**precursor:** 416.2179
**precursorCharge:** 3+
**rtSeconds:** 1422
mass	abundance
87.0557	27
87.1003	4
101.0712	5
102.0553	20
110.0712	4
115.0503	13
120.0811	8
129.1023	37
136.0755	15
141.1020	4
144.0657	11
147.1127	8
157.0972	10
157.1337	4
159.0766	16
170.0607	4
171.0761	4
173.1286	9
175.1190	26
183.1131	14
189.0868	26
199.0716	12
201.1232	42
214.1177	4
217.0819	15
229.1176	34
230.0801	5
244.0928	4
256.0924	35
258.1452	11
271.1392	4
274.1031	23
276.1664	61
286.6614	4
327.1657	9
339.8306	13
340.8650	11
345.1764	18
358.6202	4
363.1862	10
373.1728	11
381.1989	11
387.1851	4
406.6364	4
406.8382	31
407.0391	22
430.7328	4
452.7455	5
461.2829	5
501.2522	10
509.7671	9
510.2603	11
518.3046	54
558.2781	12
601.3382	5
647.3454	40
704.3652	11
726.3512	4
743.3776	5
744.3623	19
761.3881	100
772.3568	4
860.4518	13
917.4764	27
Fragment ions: 175.1190 = y1+ | 276.1664 = y2+ | 518.3046 = y3+ | 647.3454 = y4+ | 761.3881 = y5+ | 381.1989 = y5++ | 860.4518 = y6+ | 430.7328 = y6++ | 917.4764 = y7+ | 509.7671 = y8++ | 229.1176 = b2+ | 387.1851 = b4+ | 743.3776 = y5-H2O+ | 744.3623 = y5-NH3+ | 501.2522 = y8-NH3++ | 558.2781 = y9-H2O++ | 201.1232 = a2+ | 129.1023 = internal-GV-CO | 157.0972 = internal-GV | 159.0766 = internal-TG | 189.0868 = internal-DT-CO | 199.0716 = internal-DT-H2O | 214.1177 = internal-VN | 217.0819 = internal-DT | 244.0928 = internal-NE | 256.0924 = internal-DTG-H2O | 258.1452 = internal-TGV | 271.1392 = internal-GVN | 274.1031 = internal-DTG | 373.1728 = internal-DTGV | 87.0557 = immonium N | 102.0553 = immonium E
Putative peptide: IDTGVNEK[+114.0429]TR (prob. 0.99)
PTMs: a diglycine remnant of ubiquitin on K8 | Intensity explained: 72% | Organism: Mus musculus | Observed mass: 1245.632 Da | Stretches of unproven order: I1-D2

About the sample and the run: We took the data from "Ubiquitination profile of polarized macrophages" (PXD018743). This one is from Mus musculus. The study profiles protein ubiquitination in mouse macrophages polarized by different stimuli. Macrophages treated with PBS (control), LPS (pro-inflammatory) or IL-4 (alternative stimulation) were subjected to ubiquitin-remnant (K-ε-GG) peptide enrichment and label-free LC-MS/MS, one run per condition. The sample: material: macrophages; treatment: interleukin-4; extract: K-ε-GG ubiquitin remnant peptide enrichment. The protein sample was treated with trypsin for digestion. The fragmentation method was HCD, and the measurements were made on Q Exactive.